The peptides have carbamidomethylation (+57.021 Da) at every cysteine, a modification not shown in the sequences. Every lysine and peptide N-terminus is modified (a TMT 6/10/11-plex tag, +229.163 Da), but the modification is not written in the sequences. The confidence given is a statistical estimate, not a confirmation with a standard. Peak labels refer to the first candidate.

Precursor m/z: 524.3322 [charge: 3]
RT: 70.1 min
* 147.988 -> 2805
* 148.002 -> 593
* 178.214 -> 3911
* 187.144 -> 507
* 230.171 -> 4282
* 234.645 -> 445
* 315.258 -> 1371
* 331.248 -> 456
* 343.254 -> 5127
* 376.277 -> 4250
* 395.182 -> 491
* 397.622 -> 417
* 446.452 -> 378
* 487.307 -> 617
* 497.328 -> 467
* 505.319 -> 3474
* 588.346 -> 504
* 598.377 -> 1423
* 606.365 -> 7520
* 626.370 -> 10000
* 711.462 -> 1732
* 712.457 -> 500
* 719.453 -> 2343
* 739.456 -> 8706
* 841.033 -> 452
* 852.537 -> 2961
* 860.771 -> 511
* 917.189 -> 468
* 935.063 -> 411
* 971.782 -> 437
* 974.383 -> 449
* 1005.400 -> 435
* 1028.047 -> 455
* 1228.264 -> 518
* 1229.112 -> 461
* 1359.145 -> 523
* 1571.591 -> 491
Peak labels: 376.28: y1 +K | 505.32: y2 +E | 606.37: y3 +T | 719.45: y4 +I | 343.25: b1 +L | 497.33: b3 +PG | 626.37: b4 +E | 739.46: b5 +L | 852.54: b6 +L | 487.31: y2-H2O | 315.26: a1 | 598.38: a4 | 711.46: a5 | 230.17: whole tag
Possible sequences:
1. LPGELLITEK [0.99]
Mods: only the fixed ones | Formula: C67[13C]8H129N13[15N]2O20 | Mass error: +0.0 ppm | Share of listed intensity explained: 77% | Bond coverage: 8 of 9 | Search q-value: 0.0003 | Neutral mass: 1569.975 Da | Order not fixed by the main ion series: P2-G3

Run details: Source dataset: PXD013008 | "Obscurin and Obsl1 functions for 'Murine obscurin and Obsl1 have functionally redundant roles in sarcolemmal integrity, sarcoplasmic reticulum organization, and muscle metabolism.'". organism=Mus musculus. The sample: run type: fraction series; material: tibialis anterior muscle. Cleavage enzyme: trypsin. MS/MS on LTQ Orbitrap Elite, fragmentation by HCD.